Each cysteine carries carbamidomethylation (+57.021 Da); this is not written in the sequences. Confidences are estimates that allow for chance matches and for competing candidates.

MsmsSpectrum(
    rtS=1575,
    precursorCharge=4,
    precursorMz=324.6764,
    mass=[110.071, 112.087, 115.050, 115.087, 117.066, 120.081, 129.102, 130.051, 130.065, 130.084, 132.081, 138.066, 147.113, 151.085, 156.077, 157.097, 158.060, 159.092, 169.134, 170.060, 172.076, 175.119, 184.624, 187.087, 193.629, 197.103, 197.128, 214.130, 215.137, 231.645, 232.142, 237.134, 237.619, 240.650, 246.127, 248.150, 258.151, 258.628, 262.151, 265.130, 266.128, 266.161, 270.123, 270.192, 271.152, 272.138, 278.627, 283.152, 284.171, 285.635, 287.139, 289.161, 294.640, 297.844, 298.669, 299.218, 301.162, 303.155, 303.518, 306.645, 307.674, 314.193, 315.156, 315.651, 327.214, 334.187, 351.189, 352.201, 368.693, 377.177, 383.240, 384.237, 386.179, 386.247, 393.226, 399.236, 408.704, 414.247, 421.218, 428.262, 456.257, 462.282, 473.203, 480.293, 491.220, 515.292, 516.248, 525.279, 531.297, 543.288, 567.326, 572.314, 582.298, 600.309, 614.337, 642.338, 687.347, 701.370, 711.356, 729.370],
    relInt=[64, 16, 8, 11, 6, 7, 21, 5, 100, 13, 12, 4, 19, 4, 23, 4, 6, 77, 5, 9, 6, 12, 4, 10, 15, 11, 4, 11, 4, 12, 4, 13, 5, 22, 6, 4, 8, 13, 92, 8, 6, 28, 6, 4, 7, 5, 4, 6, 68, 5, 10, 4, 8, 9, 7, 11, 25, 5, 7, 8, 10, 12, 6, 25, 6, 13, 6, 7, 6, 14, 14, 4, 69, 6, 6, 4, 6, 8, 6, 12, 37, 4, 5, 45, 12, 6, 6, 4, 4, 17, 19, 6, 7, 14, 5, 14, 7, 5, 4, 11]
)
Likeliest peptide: SGRLEWSPVHK
Probability correct: 0.99
Modifications: none | Molecular formula: C58H90N18O16 | Calculated mass: 1294.6782 Da | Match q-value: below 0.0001 | Neutral mass: 1294.676 Da | Order not shown by the fragments: S1-R3
Explained peaks:
147.11 → y1
284.17 → y2
383.24 → y3
480.29 → y4
240.65 → y4^2+
567.33 → y5
301.16 → b3
151.09 → b3^2+
414.25 → b4
543.29 → b5
729.37 → b6
408.70 → b7^2+
129.10 → y1-H2O
130.08 → y1-NH3
266.16 → y2-H2O
462.28 → y4-H2O
368.69 → y6-NH3^2+
283.15 → b3-H2O
525.28 → b5-H2O
711.36 → b6-H2O
117.07 → a2
515.29 → a5
701.37 → a6
327.21 → int GRL
334.19 → int PVH
399.24 → int RLE
421.22 → int SPVH
456.26 → int GRLE
516.25 → int LEWS
110.07 → Imm-H
112.09 → Imm-R-NH3
159.09 → Imm-W

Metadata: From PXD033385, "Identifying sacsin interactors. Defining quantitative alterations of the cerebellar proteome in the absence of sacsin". Species listed for the study: Homo sapiens and Mus musculus. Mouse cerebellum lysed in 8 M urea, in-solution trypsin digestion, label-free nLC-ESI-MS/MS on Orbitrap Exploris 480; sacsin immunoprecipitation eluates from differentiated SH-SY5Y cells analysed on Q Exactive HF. Sample conditions: strain: C57BL/6; material: cerebellum; genotype: Sacs knockout; extract: whole tissue lysate (8 M urea); method: Orbitrap Exploris 480. Proteolysis: trypsin. For these spectra the fragmentation method was HCD.